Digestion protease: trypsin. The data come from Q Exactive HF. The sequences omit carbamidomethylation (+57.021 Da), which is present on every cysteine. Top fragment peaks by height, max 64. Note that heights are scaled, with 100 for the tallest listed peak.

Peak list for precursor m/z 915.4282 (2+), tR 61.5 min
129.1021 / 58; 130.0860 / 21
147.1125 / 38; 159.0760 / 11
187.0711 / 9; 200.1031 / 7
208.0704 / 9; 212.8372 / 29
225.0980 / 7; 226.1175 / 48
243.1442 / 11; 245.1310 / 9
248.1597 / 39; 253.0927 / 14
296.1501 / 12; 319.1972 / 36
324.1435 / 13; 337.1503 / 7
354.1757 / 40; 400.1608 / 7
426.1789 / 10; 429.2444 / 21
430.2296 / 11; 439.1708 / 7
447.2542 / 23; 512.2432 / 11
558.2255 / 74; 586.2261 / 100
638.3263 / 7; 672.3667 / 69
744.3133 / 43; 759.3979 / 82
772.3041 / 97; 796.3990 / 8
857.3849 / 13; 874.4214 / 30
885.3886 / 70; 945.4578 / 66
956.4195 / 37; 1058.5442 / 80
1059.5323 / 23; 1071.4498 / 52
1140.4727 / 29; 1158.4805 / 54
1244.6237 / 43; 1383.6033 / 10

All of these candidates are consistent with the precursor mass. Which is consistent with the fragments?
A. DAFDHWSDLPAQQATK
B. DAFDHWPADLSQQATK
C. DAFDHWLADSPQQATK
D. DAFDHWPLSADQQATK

It is C, DAFDHWLADSPQQATK. In terms of matched b and y ions, the counts are 10 for A, 10 for B, 18 for C and 10 for D.

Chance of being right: 99%
Fragment matches: y1-18 at 129.1021, y1-17 at 130.0860, y1 at 147.1125, a2 at 159.0760, b2 at 187.0711, int QA at 200.1031, int DH-28 at 225.0980, int PQ at 226.1175, y2 at 248.1597, int DH at 253.0927, int HW-28 at 296.1501, y3 at 319.1972, int HW at 324.1435, int PQQ at 354.1757, int FDH at 400.1608, y4-18 at 429.2444, y4-17 at 430.2296, int DHW at 439.1708, y4 at 447.2542, a5 at 558.2255, b5 at 586.2261, y6 at 672.3667, a6 at 744.3133, y7 at 759.3979, b6 at 772.3041, y8 at 874.4214, b7 at 885.3886, y9 at 945.4578, b8 at 956.4195, y10 at 1058.5442, b9 at 1071.4498, b10-18 at 1140.4727, b10 at 1158.4805, y11 at 1244.6237, b12 at 1383.6033